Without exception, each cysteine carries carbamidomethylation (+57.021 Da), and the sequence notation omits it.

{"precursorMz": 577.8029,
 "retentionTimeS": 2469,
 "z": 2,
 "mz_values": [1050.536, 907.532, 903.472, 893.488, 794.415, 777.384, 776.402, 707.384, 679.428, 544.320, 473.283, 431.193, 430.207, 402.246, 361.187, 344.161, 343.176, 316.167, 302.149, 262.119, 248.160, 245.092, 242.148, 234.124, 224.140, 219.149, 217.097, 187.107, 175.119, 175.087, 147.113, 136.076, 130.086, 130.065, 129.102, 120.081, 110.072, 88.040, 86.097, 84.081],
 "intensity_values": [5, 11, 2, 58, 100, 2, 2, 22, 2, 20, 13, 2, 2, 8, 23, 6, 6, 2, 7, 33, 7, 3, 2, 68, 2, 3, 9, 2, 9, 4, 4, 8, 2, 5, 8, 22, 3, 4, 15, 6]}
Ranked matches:
#1 NFVSYAAGAVR, probability 99%
Elemental formula: C52H79N15O15
Matched intensity: 80%
Cleavages seen: 7 of 10
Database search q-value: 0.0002
Species: Sordaria macrospora
Neutral mass: 1153.591 Da
Residues whose order the peaks leave open: N1-F2, G8-V10
Fragment annotation: [(794.415, "y8"), (234.124, "a2"), (893.488, "y9"), (262.119, "b2"), (361.187, "b3"), (707.384, "y7"), (120.081, "Imm-F"), (544.320, "y6"), (473.283, "y5"), (175.119, "y1"), (402.246, "y4"), (136.076, "Imm-Y"), (344.161, "b3-NH3"), (343.176, "b3-H2O"), (245.092, "b2-NH3"), (431.193, "b4-NH3"), (187.107, "int. VS"), (777.384, "y8-NH3"), (776.402, "y8-H2O"), (430.207, "b4-H2O")]

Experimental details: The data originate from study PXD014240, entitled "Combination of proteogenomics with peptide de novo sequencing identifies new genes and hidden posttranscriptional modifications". The sample was sourced from Sordaria macrospora. The sample: strain: R19027 (wild type); genotype: wild type; genome: PRJNA391581; material: mycelium; time: 7 days; medium: BMM liquid medium; method: trypsin digestion, pH 8. Digested with trypsin.